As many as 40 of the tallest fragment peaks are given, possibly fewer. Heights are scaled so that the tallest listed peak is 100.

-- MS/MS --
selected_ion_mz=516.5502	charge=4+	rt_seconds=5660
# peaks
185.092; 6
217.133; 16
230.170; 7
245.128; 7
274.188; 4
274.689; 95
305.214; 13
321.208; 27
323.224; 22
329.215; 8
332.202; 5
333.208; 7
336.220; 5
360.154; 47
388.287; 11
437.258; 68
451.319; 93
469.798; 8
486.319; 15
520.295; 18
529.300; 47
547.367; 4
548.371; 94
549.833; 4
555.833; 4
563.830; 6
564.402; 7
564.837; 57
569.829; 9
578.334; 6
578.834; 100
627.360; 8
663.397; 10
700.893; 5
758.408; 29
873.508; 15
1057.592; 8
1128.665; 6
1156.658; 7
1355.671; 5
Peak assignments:
y1 451.319
y2 548.371
y2^2+ 274.689
y3 663.397
y3^2+ 332.202
b5 873.508
b5^2+ 437.258
b7 1057.592
b7^2+ 529.300
b8 1156.658
b8^2+ 578.834
b9^2+ 627.360
b10^2+ 700.893
b11^2+ 758.408
b7-H2O^2+ 520.295
b8-H2O^2+ 569.829
a8 1128.665
internal-PS 185.092
internal-PF-CO 217.133
internal-PF 245.128
internal-PFD 360.154
cleaved tag 305.214
Proposed sequence: [TMTpro]-SRPIDPSVPFDPK[TMTpro], secure
Modified residues: a TMTpro tag on the N-terminus and a TMTpro tag on K13
Theoretical neutral mass: 2062.1708 Da
Intensity explained: 77%
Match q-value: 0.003
Residues whose order the peaks leave open: S1-D5, P6-S7

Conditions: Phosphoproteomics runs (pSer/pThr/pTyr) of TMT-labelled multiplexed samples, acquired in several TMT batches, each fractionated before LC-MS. The sample: fraction: 1. Digestion protease: trypsin. Fragmentation mode: HCD.